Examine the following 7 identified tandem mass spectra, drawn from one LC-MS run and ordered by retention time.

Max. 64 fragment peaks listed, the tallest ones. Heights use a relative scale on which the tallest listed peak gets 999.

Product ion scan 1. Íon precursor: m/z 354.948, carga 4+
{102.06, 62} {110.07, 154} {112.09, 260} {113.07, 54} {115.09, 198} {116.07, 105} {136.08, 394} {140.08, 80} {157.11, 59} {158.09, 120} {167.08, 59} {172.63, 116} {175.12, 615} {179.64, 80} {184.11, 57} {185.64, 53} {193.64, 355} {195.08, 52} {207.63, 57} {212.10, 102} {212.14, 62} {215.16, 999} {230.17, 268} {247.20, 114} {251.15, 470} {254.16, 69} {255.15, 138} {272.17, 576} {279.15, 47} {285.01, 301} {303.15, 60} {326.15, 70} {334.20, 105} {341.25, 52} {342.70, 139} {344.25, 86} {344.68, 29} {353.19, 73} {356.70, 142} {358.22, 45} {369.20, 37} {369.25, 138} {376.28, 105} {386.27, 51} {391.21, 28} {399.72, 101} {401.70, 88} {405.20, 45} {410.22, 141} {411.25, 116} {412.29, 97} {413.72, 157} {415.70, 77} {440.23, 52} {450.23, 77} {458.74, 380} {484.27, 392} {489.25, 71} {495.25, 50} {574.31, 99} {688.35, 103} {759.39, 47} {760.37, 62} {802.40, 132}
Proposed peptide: (tmt)-RDPNNYRPR [near certain, 99%]
Labelled peaks:
{102.06, 62}[none] {110.07, 154}[none] {112.09, 260}[immonium R-NH3] {113.07, 54}[none] {115.09, 198}[none] {116.07, 105}[none] {136.08, 394}[immonium Y] {140.08, 80}[none] {157.11, 59}[y1-H2O] {158.09, 120}[y1-NH3] {167.08, 59}[none] {172.63, 116}[none] {175.12, 615}[y1] {179.64, 80}[none] {184.11, 57}[internal PN-CO] {185.64, 53}[none] {193.64, 355}[b1++] {195.08, 52}[none] {207.63, 57}[none] {212.10, 102}[internal PN] {212.14, 62}[none] {215.16, 999}[none] {230.17, 268}[whole tag] {247.20, 114}[none] {251.15, 470}[b2++] {254.16, 69}[y2-H2O] {255.15, 138}[y2-NH3] {272.17, 576}[y2] {279.15, 47}[none] {285.01, 301}[none] {303.15, 60}[none] {326.15, 70}[internal PNN] {334.20, 105}[none] {341.25, 52}[none] {342.70, 139}[none] {344.25, 86}[none] {344.68, 29}[y5-NH3++] {353.19, 73}[y5++] {356.70, 142}[b4++] {358.22, 45}[none] {369.20, 37}[none] {369.25, 138}[none] {376.28, 105}[none] {386.27, 51}[b1] {391.21, 28}[none] {399.72, 101}[none] {401.70, 88}[y6-NH3++] {405.20, 45}[none] {410.22, 141}[y6++] {411.25, 116}[y3-NH3] {412.29, 97}[none] {413.72, 157}[b5++] {415.70, 77}[none] {440.23, 52}[none] {450.23, 77}[y7-NH3++] {458.74, 380}[y7++] {484.27, 392}[b2-NH3] {489.25, 71}[none] {495.25, 50}[b6++] {574.31, 99}[y4-NH3] {688.35, 103}[y5-NH3] {759.39, 47}[none] {760.37, 62}[none] {802.40, 132}[y6-NH3]

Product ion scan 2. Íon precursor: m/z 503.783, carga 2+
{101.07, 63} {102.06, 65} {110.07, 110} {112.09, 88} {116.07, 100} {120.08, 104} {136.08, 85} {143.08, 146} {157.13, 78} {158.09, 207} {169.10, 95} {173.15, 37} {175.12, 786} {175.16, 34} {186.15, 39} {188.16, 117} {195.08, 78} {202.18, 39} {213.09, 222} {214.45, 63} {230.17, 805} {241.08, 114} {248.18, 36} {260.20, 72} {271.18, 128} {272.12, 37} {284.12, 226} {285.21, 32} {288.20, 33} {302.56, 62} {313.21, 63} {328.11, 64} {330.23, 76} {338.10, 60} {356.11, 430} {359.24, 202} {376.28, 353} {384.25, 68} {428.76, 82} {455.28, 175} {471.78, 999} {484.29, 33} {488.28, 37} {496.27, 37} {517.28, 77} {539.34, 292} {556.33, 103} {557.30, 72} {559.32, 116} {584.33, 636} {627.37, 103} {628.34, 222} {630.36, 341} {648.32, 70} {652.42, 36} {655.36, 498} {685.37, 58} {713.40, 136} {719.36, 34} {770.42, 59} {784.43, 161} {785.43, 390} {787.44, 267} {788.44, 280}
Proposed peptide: (tmt)-M(ox)AAEALR [near certain, 99%]
Labelled peaks:
{101.07, 63}[none] {102.06, 65}[immonium E] {110.07, 110}[none] {112.09, 88}[immonium R-NH3] {116.07, 100}[none] {120.08, 104}[none] {136.08, 85}[none] {143.08, 146}[none] {157.13, 78}[none] {158.09, 207}[y1-NH3] {169.10, 95}[none] {173.15, 37}[none] {175.12, 786}[y1] {175.16, 34}[none] {186.15, 39}[none] {188.16, 117}[none] {195.08, 78}[none] {202.18, 39}[none] {213.09, 222}[none] {214.45, 63}[none] {230.17, 805}[whole tag] {241.08, 114}[none] {248.18, 36}[none] {260.20, 72}[none] {271.18, 128}[y2-NH3] {272.12, 37}[none] {284.12, 226}[none] {285.21, 32}[none] {288.20, 33}[y2] {302.56, 62}[none] {313.21, 63}[none] {328.11, 64}[none] {330.23, 76}[none] {338.10, 60}[none] {356.11, 430}[none] {359.24, 202}[y3] {376.28, 353}[none] {384.25, 68}[b2-CH4SO] {428.76, 82}[none] {455.28, 175}[b3-CH4SO] {471.78, 999}[prec-CH4SO++] {484.29, 33}[none] {488.28, 37}[y4] {496.27, 37}[none] {517.28, 77}[none] {539.34, 292}[none] {556.33, 103}[none] {557.30, 72}[none] {559.32, 116}[y5] {584.33, 636}[b4-CH4SO] {627.37, 103}[none] {628.34, 222}[none] {630.36, 341}[y6] {648.32, 70}[b4] {652.42, 36}[none] {655.36, 498}[b5-CH4SO] {685.37, 58}[none] {713.40, 136}[none] {719.36, 34}[b5] {770.42, 59}[none] {784.43, 161}[none] {785.43, 390}[none] {787.44, 267}[none] {788.44, 280}[none]

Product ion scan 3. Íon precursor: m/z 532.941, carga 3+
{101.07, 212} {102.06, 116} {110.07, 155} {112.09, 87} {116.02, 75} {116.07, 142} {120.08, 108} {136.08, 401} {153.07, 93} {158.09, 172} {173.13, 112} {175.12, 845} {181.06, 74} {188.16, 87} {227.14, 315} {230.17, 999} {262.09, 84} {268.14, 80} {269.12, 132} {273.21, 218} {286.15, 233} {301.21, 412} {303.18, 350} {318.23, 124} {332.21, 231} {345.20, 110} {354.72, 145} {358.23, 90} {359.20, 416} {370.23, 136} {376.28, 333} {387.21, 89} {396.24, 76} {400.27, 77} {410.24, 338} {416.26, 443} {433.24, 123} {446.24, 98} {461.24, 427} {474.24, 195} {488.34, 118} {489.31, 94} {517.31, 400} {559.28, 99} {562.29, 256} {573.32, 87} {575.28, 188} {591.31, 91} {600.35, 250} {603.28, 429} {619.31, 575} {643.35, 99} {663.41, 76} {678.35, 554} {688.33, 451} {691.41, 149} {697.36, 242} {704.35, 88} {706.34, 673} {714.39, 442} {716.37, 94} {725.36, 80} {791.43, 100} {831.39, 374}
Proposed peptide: (tmt)-AC(cam)TGSLNM(ox)TLQR [near certain, 99%]
Labelled peaks:
{101.07, 212}[immonium Q] {102.06, 116}[none] {110.07, 155}[none] {112.09, 87}[immonium R-NH3] {116.02, 75}[none] {116.07, 142}[none] {120.08, 108}[none] {136.08, 401}[none] {153.07, 93}[none] {158.09, 172}[y1-NH3] {173.13, 112}[none] {175.12, 845}[y1] {181.06, 74}[none] {188.16, 87}[none] {227.14, 315}[none] {230.17, 999}[whole tag] {262.09, 84}[none] {268.14, 80}[none] {269.12, 132}[none] {273.21, 218}[a1] {286.15, 233}[y2-NH3] {301.21, 412}[b1] {303.18, 350}[y2] {318.23, 124}[none] {332.21, 231}[none] {345.20, 110}[none] {354.72, 145}[none] {358.23, 90}[none] {359.20, 416}[none] {370.23, 136}[none] {376.28, 333}[none] {387.21, 89}[none] {396.24, 76}[none] {400.27, 77}[none] {410.24, 338}[none] {416.26, 443}[y3] {433.24, 123}[a2] {446.24, 98}[y7++] {461.24, 427}[b2] {474.24, 195}[none] {488.34, 118}[none] {489.31, 94}[none] {517.31, 400}[y4] {559.28, 99}[none] {562.29, 256}[b3] {573.32, 87}[none] {575.28, 188}[none] {591.31, 91}[a4] {600.35, 250}[y5-CH4SO] {603.28, 429}[none] {619.31, 575}[b4] {643.35, 99}[none] {663.41, 76}[none] {678.35, 554}[a5] {688.33, 451}[b5-H2O] {691.41, 149}[none] {697.36, 242}[none] {704.35, 88}[none] {706.34, 673}[b5] {714.39, 442}[y6-CH4SO] {716.37, 94}[none] {725.36, 80}[none] {791.43, 100}[none] {831.39, 374}[none]

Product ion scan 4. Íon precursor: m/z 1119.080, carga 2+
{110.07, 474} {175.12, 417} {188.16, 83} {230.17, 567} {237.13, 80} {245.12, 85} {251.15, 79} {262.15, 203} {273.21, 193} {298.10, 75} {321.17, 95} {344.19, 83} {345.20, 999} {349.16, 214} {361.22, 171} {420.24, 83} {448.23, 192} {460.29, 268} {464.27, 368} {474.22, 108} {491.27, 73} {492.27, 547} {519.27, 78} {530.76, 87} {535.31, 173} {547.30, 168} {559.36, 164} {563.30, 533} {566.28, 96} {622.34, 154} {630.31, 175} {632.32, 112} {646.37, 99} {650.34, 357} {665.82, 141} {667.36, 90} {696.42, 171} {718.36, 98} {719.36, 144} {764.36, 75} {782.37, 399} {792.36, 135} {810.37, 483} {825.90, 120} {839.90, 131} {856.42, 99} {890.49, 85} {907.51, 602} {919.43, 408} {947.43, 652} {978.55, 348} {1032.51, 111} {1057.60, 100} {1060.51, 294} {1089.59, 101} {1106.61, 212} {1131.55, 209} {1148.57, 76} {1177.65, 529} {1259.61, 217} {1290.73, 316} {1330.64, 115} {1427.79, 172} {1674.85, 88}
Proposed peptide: (tmt)-DFASC(cam)HLAQAPNHVVVSR [near certain, 99%]
Labelled peaks:
{110.07, 474}[immonium H] {175.12, 417}[y1] {188.16, 83}[none] {230.17, 567}[whole tag] {237.13, 80}[internal HV] {245.12, 85}[y2-NH3] {251.15, 79}[internal HL] {262.15, 203}[y2] {273.21, 193}[none] {298.10, 75}[internal C(cam)H] {321.17, 95}[none] {344.19, 83}[y3-NH3] {345.20, 999}[b1] {349.16, 214}[internal PNH] {361.22, 171}[y3] {420.24, 83}[none] {448.23, 192}[internal PNHV] {460.29, 268}[y4] {464.27, 368}[a2] {474.22, 108}[none] {491.27, 73}[none] {492.27, 547}[b2] {519.27, 78}[none] {530.76, 87}[none] {535.31, 173}[a3] {547.30, 168}[internal PNHVV] {559.36, 164}[y5] {563.30, 533}[b3] {566.28, 96}[none] {622.34, 154}[a4] {630.31, 175}[b9++] {632.32, 112}[b4-H2O] {646.37, 99}[internal PNHVVV] {650.34, 357}[b4] {665.82, 141}[b10++] {667.36, 90}[none] {696.42, 171}[y6] {718.36, 98}[none] {719.36, 144}[none] {764.36, 75}[none] {782.37, 399}[a5] {792.36, 135}[b5-H2O] {810.37, 483}[b5] {825.90, 120}[none] {839.90, 131}[b13++] {856.42, 99}[none] {890.49, 85}[y8-NH3] {907.51, 602}[y8] {919.43, 408}[a6] {947.43, 652}[b6] {978.55, 348}[y9] {1032.51, 111}[a7] {1057.60, 100}[none] {1060.51, 294}[b7] {1089.59, 101}[y10-NH3] {1106.61, 212}[y10] {1131.55, 209}[b8] {1148.57, 76}[none] {1177.65, 529}[y11] {1259.61, 217}[b9] {1290.73, 316}[y12] {1330.64, 115}[b10] {1427.79, 172}[y13] {1674.85, 88}[y15]

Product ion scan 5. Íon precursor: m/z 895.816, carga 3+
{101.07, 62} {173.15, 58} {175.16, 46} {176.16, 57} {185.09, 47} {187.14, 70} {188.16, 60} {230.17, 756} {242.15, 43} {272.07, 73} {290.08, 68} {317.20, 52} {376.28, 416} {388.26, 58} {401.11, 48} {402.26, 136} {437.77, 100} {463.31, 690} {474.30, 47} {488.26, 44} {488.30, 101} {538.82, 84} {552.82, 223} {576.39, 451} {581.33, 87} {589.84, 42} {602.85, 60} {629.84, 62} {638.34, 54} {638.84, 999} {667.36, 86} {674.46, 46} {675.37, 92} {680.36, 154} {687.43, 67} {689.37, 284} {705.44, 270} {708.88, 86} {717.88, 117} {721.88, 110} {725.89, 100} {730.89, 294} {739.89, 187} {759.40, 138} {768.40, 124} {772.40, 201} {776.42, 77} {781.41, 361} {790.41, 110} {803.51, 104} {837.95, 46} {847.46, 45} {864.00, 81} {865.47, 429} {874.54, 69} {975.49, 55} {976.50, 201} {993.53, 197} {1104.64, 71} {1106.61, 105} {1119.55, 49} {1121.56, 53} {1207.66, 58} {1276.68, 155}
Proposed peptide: (tmt)-SK(tmt)EATEGDTTTLQC(cam)ELSK(tmt) [near certain, 99%]
Labelled peaks:
{101.07, 62}[immonium Q] {173.15, 58}[none] {175.16, 46}[none] {176.16, 57}[none] {185.09, 47}[none] {187.14, 70}[none] {188.16, 60}[none] {230.17, 756}[whole tag] {242.15, 43}[internal LQ] {272.07, 73}[internal C(cam)E-H2O] {290.08, 68}[internal C(cam)E] {317.20, 52}[b1] {376.28, 416}[y1] {388.26, 58}[none] {401.11, 48}[none] {402.26, 136}[b3++] {437.77, 100}[b4++] {463.31, 690}[y2] {474.30, 47}[none] {488.26, 44}[y6-H2O++] {488.30, 101}[b5++] {538.82, 84}[none] {552.82, 223}[b6++] {576.39, 451}[y3] {581.33, 87}[b7++] {589.84, 42}[none] {602.85, 60}[none] {629.84, 62}[b8-H2O++] {638.34, 54}[none] {638.84, 999}[b8++] {667.36, 86}[none] {674.46, 46}[b2] {675.37, 92}[none] {680.36, 154}[b9-H2O++] {687.43, 67}[y4-H2O] {689.37, 284}[b9++] {705.44, 270}[y4] {708.88, 86}[none] {717.88, 117}[none] {721.88, 110}[none] {725.89, 100}[none] {730.89, 294}[b10-H2O++] {739.89, 187}[b10++] {759.40, 138}[none] {768.40, 124}[none] {772.40, 201}[none] {776.42, 77}[none] {781.41, 361}[b11-H2O++] {790.41, 110}[b11++] {803.51, 104}[b3] {837.95, 46}[b12-H2O++] {847.46, 45}[y5-H2O] {864.00, 81}[none] {865.47, 429}[y5] {874.54, 69}[b4] {975.49, 55}[none] {976.50, 201}[y6-NH3] {993.53, 197}[y6] {1104.64, 71}[b6] {1106.61, 105}[y7] {1119.55, 49}[none] {1121.56, 53}[none] {1207.66, 58}[y8] {1276.68, 155}[b8]

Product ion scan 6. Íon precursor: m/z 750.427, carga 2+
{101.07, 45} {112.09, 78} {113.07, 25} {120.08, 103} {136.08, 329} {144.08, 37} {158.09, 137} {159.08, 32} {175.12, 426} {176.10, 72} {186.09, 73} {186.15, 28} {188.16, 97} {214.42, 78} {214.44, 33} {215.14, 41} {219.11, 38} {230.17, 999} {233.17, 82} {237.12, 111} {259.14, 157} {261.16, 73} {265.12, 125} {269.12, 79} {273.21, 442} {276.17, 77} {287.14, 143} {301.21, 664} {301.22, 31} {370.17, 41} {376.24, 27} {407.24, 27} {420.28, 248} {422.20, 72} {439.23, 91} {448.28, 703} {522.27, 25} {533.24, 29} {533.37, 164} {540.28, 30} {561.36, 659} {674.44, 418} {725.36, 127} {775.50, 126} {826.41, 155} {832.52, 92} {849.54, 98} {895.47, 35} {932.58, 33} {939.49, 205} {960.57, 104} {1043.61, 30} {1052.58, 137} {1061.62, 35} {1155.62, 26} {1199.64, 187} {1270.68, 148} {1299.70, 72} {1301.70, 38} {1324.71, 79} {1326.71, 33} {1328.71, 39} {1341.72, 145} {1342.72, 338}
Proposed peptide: (tmt)-AFIITGQTYTR [near certain, 99%]
Labelled peaks:
{101.07, 45}[immonium Q] {112.09, 78}[immonium R-NH3] {113.07, 25}[none] {120.08, 103}[immonium F] {136.08, 329}[immonium Y] {144.08, 37}[none] {158.09, 137}[y1-NH3] {159.08, 32}[internal TG] {175.12, 426}[y1] {176.10, 72}[none] {186.09, 73}[internal GQ] {186.15, 28}[none] {188.16, 97}[none] {214.42, 78}[none] {214.44, 33}[none] {215.14, 41}[internal IT] {219.11, 38}[none] {230.17, 999}[whole tag] {233.17, 82}[internal FI-CO] {237.12, 111}[internal TY-CO] {259.14, 157}[y2-NH3] {261.16, 73}[internal FI] {265.12, 125}[internal TY] {269.12, 79}[internal TGQ-H2O] {273.21, 442}[a1] {276.17, 77}[y2] {287.14, 143}[internal TGQ] {301.21, 664}[b1] {301.22, 31}[none] {370.17, 41}[none] {376.24, 27}[none] {407.24, 27}[none] {420.28, 248}[a2] {422.20, 72}[y3-NH3] {439.23, 91}[y3] {448.28, 703}[b2] {522.27, 25}[y4-H2O] {533.24, 29}[none] {533.37, 164}[a3] {540.28, 30}[y4] {561.36, 659}[b3] {674.44, 418}[b4] {725.36, 127}[y6] {775.50, 126}[b5] {826.41, 155}[y7] {832.52, 92}[b6] {849.54, 98}[none] {895.47, 35}[none] {932.58, 33}[a7] {939.49, 205}[y8] {960.57, 104}[b7] {1043.61, 30}[b8-H2O] {1052.58, 137}[y9] {1061.62, 35}[b8] {1155.62, 26}[none] {1199.64, 187}[y10] {1270.68, 148}[none] {1299.70, 72}[none] {1301.70, 38}[none] {1324.71, 79}[none] {1326.71, 33}[none] {1328.71, 39}[none] {1341.72, 145}[none] {1342.72, 338}[none]

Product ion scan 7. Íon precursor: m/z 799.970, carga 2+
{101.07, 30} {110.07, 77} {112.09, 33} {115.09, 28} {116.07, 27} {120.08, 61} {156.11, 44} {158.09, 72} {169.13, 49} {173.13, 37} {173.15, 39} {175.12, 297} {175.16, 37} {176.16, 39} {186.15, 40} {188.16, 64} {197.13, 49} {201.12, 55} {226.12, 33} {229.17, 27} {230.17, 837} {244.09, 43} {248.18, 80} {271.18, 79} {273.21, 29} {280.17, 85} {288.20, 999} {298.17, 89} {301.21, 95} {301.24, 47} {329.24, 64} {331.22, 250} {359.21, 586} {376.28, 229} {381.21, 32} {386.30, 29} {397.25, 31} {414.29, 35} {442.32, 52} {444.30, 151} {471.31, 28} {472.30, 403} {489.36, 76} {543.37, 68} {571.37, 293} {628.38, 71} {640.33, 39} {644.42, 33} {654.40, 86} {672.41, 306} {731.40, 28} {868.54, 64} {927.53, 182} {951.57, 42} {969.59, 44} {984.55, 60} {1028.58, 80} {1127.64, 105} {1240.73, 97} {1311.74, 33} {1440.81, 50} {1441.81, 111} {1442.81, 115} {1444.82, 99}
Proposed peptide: (tmt)-EIVTPVTVQDLR [near certain, 99%]
Labelled peaks:
{101.07, 30}[immonium Q] {110.07, 77}[none] {112.09, 33}[immonium R-NH3] {115.09, 28}[none] {116.07, 27}[none] {120.08, 61}[none] {156.11, 44}[none] {158.09, 72}[y1-NH3] {169.13, 49}[internal PV-CO] {173.13, 37}[internal VT-CO] {173.15, 39}[none] {175.12, 297}[y1] {175.16, 37}[none] {176.16, 39}[none] {186.15, 40}[none] {188.16, 64}[none] {197.13, 49}[internal PV] {201.12, 55}[internal VT] {226.12, 33}[none] {229.17, 27}[none] {230.17, 837}[whole tag] {244.09, 43}[internal QD] {248.18, 80}[none] {271.18, 79}[y2-NH3] {273.21, 29}[none] {280.17, 85}[internal VTP-H2O] {288.20, 999}[y2] {298.17, 89}[internal VTP] {301.21, 95}[none] {301.24, 47}[none] {329.24, 64}[none] {331.22, 250}[a1] {359.21, 586}[b1] {376.28, 229}[none] {381.21, 32}[none] {386.30, 29}[none] {397.25, 31}[internal VTPV] {414.29, 35}[none] {442.32, 52}[none] {444.30, 151}[a2] {471.31, 28}[none] {472.30, 403}[b2] {489.36, 76}[none] {543.37, 68}[a3] {571.37, 293}[b3] {628.38, 71}[none] {640.33, 39}[internal PVTVQD] {644.42, 33}[a4] {654.40, 86}[b4-H2O] {672.41, 306}[b4] {731.40, 28}[y6] {868.54, 64}[b6] {927.53, 182}[y8] {951.57, 42}[b7-H2O] {969.59, 44}[b7] {984.55, 60}[none] {1028.58, 80}[y9] {1127.64, 105}[y10] {1240.73, 97}[y11] {1311.74, 33}[b10] {1440.81, 50}[none] {1441.81, 111}[none] {1442.81, 115}[none] {1444.82, 99}[none]

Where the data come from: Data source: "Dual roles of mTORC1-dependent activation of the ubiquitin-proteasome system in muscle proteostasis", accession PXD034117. The sample was prepared from Mus musculus. Experimental condition: material: skeletal muscle. The peptides result from digestion with trypsin. Instrument for these spectra: Q Exactive HF.